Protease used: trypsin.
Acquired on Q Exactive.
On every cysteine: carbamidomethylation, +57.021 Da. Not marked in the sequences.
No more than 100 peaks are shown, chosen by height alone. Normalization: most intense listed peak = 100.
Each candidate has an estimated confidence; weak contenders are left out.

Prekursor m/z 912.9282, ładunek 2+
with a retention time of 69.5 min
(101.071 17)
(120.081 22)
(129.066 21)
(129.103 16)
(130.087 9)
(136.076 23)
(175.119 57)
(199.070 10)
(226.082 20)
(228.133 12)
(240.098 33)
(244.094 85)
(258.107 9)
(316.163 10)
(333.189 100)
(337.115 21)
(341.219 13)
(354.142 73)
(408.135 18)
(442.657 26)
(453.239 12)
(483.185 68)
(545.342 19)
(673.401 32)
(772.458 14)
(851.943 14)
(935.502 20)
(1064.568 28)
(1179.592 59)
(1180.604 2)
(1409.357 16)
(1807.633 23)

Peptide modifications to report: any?
Yes, it bears cyclisation to pyroglutamate on the N-terminus.

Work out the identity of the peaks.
{"101.071": "imm Q", "136.076": "imm Y", "175.119": "y(1)", "226.082": "internal NE-H2O", "228.133": "internal VQ", "240.098": "b(2)", "244.094": "internal NE", "316.163": "y(3)-NH3", "333.189": "y(3)", "337.115": "b(3)-NH3", "341.219": "internal VQL", "354.142": "b(3)", "483.185": "b(4)", "545.342": "y(5)", "673.401": "y(6)", "1064.568": "y(9)"}

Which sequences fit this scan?
[Gln->pyro-Glu]-QQNEYDEYVQLVSAR [firm, 99%]

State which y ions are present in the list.
y1, y3, y5, y6 and y9.

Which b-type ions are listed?
b2, b3 and b4.

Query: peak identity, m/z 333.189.
m/z 333.189 is assigned as y(3), that is, the last 3 residues (SAR), charge 1+.

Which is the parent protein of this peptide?
Tetratricopeptide repeat protein (HMPREF9195_00379, A0AA87TFL0, Treponema medium), residues 138 to 152.